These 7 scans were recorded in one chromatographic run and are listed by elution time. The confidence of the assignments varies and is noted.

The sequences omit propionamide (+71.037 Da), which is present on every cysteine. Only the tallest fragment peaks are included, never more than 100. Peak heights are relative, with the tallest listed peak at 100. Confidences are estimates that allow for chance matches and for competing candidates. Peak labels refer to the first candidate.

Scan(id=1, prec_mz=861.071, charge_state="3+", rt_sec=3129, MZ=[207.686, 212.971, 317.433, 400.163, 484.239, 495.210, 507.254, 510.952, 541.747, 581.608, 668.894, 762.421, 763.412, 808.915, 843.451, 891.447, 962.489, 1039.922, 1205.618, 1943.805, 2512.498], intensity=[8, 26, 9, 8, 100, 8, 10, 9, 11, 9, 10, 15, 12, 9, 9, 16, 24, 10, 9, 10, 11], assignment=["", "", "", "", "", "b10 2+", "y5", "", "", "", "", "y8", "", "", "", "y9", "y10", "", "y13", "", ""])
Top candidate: DTCKGDSGGPLVCGSVAEGVVTSGSR isolated at M+1
How sure: about even
Other possibilities: none in contention

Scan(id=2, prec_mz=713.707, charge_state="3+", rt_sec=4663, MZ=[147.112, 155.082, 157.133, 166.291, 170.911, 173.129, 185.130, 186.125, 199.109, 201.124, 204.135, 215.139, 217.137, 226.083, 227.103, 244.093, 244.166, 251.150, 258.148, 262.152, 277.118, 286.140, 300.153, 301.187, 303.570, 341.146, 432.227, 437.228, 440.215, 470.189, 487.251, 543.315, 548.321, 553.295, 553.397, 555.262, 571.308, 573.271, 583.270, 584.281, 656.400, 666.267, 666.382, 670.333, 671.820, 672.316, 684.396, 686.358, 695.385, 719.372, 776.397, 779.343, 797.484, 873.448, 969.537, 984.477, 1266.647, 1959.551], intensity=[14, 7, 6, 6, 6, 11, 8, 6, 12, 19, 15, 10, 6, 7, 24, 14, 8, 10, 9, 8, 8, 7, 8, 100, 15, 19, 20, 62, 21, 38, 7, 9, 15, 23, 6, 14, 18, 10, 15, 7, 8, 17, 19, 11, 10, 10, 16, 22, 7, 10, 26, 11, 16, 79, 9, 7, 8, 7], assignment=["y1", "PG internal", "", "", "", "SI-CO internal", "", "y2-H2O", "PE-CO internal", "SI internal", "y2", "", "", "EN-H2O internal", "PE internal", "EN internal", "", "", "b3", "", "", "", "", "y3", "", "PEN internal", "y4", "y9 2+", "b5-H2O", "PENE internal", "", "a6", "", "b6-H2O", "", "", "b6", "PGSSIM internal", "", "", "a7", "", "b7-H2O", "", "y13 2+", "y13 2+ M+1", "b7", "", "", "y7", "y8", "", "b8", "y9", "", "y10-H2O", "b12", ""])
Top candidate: SGLGE[+14.0157]LILPENEPGSSIMPGK
How sure: highly likely
Other possibilities: none in contention
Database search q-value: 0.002

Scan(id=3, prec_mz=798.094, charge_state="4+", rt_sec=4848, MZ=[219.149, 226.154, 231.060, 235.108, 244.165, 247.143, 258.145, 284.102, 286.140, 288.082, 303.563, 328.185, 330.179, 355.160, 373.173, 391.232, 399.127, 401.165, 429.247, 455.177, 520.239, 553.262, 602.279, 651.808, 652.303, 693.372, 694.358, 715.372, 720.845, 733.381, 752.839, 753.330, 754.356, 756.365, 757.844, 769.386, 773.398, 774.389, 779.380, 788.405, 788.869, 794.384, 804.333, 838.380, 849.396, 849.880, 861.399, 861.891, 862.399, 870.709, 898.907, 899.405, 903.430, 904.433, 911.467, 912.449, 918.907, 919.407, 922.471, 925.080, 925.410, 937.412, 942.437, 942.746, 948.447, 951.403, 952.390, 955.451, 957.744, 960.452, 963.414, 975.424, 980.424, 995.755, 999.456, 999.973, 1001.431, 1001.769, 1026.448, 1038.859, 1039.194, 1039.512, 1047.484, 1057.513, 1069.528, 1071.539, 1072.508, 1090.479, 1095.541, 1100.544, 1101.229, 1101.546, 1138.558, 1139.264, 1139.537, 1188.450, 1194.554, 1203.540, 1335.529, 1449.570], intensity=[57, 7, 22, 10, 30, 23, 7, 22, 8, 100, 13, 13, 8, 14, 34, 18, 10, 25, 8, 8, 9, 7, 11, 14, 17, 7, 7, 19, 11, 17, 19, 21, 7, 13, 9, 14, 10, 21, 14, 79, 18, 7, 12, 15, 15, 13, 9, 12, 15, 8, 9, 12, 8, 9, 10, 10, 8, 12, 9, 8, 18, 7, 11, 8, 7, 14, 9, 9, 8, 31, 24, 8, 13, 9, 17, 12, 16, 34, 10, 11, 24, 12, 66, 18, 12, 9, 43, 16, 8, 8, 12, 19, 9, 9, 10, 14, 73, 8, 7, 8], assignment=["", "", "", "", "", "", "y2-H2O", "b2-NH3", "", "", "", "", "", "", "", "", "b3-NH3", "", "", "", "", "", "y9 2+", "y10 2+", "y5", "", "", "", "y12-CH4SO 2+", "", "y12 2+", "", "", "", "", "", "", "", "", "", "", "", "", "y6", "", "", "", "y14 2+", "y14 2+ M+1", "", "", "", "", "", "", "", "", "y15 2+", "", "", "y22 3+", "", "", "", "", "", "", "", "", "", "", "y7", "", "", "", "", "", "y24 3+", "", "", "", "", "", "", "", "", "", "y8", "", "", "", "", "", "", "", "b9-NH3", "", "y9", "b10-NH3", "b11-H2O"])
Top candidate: WNDYDRPEEFN[+0.9840]FASDVLDHWTQM[+15.9949]EK
How sure: about even
Other possibilities: WNDYDRPEEFNFASDVLDHWTQM[+15.9949]EK isolated at M+1 [less likely]

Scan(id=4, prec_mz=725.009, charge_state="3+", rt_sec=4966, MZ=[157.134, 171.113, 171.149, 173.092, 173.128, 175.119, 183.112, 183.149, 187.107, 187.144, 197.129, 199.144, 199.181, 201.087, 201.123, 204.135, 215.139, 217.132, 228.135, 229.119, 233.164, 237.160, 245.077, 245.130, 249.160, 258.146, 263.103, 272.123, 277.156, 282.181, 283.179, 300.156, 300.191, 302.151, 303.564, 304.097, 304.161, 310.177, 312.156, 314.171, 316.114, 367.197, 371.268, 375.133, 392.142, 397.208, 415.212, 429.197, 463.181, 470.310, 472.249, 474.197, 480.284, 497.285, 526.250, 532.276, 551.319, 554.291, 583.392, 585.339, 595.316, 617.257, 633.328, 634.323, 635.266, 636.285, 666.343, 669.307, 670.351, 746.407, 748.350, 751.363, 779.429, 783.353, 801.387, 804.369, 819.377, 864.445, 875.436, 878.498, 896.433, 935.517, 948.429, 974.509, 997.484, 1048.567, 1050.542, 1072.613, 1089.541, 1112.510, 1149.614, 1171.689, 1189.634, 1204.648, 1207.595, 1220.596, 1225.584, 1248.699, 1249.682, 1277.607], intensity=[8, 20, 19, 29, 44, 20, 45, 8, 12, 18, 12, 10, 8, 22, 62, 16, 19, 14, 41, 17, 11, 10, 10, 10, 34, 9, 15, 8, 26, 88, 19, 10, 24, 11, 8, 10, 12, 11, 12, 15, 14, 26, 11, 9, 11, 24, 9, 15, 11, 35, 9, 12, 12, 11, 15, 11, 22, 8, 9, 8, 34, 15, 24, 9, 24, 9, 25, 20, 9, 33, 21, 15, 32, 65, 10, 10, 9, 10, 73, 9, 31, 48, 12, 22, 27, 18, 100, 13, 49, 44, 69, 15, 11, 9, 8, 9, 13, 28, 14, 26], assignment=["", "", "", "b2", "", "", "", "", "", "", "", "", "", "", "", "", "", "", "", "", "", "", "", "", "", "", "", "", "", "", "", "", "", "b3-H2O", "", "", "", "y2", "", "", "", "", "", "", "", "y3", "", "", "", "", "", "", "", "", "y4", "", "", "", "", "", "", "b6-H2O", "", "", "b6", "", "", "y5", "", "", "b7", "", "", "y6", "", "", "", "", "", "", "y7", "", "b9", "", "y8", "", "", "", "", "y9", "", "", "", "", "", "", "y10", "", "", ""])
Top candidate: TAFDEAIAELDTLNE[+14.0157]ESYK
How sure: highly likely
Other possibilities: none in contention
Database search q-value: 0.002

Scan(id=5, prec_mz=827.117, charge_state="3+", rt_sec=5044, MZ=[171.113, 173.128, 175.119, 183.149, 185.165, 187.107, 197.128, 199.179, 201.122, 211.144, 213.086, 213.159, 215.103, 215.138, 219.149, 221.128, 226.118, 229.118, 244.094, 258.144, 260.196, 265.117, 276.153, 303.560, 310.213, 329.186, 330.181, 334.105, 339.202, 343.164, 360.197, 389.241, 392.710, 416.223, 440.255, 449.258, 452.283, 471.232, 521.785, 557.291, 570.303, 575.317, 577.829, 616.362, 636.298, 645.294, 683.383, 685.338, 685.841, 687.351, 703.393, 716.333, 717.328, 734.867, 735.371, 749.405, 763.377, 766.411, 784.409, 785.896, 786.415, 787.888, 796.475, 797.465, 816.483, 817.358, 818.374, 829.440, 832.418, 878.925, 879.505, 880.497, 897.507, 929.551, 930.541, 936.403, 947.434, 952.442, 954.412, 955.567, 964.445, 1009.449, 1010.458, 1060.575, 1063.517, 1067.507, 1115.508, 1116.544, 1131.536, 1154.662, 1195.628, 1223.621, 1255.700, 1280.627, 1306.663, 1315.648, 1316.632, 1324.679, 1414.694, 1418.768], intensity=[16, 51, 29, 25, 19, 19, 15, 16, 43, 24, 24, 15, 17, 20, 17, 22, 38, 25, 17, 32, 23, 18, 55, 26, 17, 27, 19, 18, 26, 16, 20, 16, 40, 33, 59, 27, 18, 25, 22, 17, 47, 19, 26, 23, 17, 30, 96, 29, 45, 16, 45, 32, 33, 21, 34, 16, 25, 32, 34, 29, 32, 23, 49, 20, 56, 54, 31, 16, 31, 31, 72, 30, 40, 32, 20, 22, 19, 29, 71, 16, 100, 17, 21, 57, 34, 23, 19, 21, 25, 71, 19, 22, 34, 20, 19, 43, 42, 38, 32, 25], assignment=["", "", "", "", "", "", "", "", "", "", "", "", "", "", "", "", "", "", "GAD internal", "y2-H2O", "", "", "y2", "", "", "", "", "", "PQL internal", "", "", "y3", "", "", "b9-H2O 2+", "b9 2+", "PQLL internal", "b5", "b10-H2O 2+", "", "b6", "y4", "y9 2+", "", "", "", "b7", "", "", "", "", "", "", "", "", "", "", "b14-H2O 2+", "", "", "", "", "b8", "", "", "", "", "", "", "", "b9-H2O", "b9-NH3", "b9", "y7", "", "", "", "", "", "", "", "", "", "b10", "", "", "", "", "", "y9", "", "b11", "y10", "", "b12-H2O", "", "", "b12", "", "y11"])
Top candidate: RAGADVIITYYTPQLLQWLKE isolated at M+1
How sure: almost certain
Other possibilities: none in contention
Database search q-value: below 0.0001

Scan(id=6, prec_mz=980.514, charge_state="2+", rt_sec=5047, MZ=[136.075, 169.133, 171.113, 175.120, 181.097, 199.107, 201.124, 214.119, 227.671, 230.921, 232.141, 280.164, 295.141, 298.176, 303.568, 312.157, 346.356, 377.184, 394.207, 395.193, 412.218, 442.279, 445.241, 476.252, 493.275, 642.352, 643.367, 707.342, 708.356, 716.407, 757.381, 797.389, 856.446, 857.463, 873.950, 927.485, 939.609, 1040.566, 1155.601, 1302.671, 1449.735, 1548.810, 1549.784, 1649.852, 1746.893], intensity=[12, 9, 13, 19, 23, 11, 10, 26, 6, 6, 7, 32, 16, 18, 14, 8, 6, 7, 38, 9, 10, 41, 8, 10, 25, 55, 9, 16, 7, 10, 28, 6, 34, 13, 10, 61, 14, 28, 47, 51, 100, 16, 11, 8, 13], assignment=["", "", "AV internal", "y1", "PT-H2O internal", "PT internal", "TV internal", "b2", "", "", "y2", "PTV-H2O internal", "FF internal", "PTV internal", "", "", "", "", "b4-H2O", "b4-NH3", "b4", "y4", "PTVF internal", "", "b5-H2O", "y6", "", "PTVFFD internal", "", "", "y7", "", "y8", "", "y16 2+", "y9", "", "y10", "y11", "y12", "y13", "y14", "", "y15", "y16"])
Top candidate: VNPTVFFDIAVDGE[+14.0157]PLGR
How sure: highly likely
Other possibilities: none in contention
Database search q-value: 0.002

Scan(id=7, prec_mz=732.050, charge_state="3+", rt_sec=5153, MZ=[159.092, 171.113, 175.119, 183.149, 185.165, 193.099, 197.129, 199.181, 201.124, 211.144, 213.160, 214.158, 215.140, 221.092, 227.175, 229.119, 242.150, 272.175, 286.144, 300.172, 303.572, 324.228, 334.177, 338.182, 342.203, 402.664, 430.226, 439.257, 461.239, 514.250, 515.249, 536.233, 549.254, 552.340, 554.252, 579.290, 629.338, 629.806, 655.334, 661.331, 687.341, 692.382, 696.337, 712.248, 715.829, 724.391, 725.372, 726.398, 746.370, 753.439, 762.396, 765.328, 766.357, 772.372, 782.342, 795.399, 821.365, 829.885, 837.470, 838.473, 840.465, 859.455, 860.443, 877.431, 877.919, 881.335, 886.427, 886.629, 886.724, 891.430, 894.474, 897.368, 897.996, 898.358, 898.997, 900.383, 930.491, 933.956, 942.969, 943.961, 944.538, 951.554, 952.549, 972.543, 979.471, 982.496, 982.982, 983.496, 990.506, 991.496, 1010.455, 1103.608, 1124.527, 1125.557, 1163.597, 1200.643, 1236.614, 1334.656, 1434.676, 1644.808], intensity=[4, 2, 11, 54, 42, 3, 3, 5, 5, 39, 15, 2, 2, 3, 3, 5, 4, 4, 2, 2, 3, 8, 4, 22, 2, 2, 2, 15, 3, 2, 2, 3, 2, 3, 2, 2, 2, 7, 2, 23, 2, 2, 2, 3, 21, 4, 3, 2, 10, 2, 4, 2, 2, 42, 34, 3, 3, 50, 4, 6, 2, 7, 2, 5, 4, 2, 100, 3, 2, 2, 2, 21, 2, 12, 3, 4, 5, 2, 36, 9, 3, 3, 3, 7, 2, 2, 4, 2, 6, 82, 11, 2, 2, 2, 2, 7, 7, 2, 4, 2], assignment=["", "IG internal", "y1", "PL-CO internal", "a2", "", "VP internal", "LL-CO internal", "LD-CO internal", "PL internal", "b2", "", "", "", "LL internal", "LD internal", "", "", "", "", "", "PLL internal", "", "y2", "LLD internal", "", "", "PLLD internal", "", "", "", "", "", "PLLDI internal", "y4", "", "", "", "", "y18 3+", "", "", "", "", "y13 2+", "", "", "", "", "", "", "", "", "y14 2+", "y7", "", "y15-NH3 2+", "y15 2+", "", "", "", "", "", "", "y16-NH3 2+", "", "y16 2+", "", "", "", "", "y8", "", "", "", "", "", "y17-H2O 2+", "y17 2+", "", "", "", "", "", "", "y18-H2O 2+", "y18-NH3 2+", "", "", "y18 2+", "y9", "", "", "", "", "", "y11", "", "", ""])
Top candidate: LVPLLDIGDIIIDGGNSEYR, carrying a sodium ion in place of a proton (+21.982 Da) at an undetermined site
How sure: highly likely
Other possibilities: none in contention

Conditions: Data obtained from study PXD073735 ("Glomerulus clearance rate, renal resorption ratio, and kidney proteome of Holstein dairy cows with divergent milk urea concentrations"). This one is from Bos taurus. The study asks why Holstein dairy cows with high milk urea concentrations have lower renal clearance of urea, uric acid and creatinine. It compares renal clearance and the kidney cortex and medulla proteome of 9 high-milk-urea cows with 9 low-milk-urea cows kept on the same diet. Sample details: strain: German Holstein; material: kidney cortex and medulla; medium: total mixed ration, 15% crude protein. Protein digestion was performed with trypsin. Mass spectrometer used: Q Exactive HF.